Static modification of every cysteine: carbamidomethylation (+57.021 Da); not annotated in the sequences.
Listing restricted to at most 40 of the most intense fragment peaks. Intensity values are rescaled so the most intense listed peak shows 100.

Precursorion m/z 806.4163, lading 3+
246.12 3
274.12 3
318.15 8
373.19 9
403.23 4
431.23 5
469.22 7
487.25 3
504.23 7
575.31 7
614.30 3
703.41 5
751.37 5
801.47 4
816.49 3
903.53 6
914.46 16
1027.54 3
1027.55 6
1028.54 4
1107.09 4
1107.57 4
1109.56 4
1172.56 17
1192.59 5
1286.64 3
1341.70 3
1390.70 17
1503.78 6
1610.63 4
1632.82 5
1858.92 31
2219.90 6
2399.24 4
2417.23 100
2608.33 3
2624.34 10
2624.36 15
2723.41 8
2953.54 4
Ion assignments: {"y5": 575.31, "y6 +K": 703.41, "y7 +L": 816.49, "y8 +S": 903.53, "y10 +CE": 1192.59, "y12 +PT": 1390.70, "y13 +L": 1503.78, "y14 +E": 1632.82, "y16 +PE": 1858.92, "b3 +(+26)-YAG": 318.15, "b4 +L": 431.23, "b8": 914.46, "b9 +L": 1027.55, "b10-NH3": 1107.57, "precursor": 2417.23}
Potential peptides:
1) (+26)-YAGLKPEELPTCESLKDTIAR 90%
Mods: an acetaldehyde adduct on the N-terminus | Calculated mass: 2416.2308 Da | Backbone bonds with an ion: 11 of 20 | Species: Mus musculus | Measured neutral mass: 2416.227 Da

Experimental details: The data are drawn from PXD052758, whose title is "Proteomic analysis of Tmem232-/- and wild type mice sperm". Derived from Mus musculus. Sample details: material: sperm from caudal epididymis; time: 8 weeks old; multiplexed genotypes: Tmem232 knockout and wild type. The proteins were cleaved with trypsin. The instrument in this experiment was timsTOF Pro. Fragment m/z values are singly charged equivalents where a charge could be assigned, and as recorded otherwise.